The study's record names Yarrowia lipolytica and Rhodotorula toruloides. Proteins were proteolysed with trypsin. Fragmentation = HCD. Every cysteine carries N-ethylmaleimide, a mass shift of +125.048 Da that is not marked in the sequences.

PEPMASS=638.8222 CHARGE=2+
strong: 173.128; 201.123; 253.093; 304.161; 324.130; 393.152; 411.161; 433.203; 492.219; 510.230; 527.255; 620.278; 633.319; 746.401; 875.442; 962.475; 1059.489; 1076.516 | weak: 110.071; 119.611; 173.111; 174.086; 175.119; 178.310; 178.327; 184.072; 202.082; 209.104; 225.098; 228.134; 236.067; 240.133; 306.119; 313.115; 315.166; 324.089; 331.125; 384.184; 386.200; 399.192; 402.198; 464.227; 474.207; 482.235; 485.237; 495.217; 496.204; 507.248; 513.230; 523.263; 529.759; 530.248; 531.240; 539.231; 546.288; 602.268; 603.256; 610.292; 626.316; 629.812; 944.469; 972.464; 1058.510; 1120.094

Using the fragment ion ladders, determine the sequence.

The neutral mass is 1275.630 Da for the 2+ precursor at m/z 638.8222.

y ions: C-terminus first, starting mass water plus a proton (19.018):
y1 175.119: +156.101 = R
y2 304.161: +129.042 = E
y3 433.203: +129.042 = E
y4 546.288: +113.085 = L/I
y5 633.319: +87.031 = S
y6 746.401: +113.082 = L/I
y7 875.442: +129.041 = E
y8 962.475: +87.033 = S
y9 1076.516: +114.041 = N
Mass difference, last y ion to MH+: 200.12 = a mass that would fit L/I + S, or T + V

For the b series, read from the N-terminus and start from a proton (1.007):
b2 201.123: +200.116 = a mass that would fit L/I + S, or T + V
b3 315.166: +114.043 = N
b4 402.198: +87.032 = S
b5 531.240: +129.042 = E

Together the steps give <200.116>NSELSLEER, with each open stretch written as its mass. Read L as L or I.

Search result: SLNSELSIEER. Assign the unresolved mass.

SL accounts for the 200.116 gap (calc. 200.116).
Calculated mass 1275.631 Da; observed 1275.630 Da.

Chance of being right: 0.99
Fragment ions: 175.12 (y1), 304.16 (y2), 433.20 (y3), 546.29 (y4), 633.32 (y5), 746.40 (y6), 875.44 (y7), 962.48 (y8), 1076.52 (y9), 201.12 (b2), 315.17 (b3), 402.20 (b4), 531.24 (b5), 944.47 (y8-H2O), 1058.51 (y9-H2O), 1059.49 (y9-NH3), 529.76 (y9-H2O++), 530.25 (y9-NH3++), 384.18 (b4-H2O), 513.23 (b5-H2O), 626.32 (b6-H2O), 173.13 (a2), 629.81 (precursor-H2O++), 174.09 (NS-CO internal), 184.07 (NS-H2O internal), 202.08 (NS internal), 228.13 (LN internal), 313.12 (NSE-H2O internal), 331.13 (NSE internal)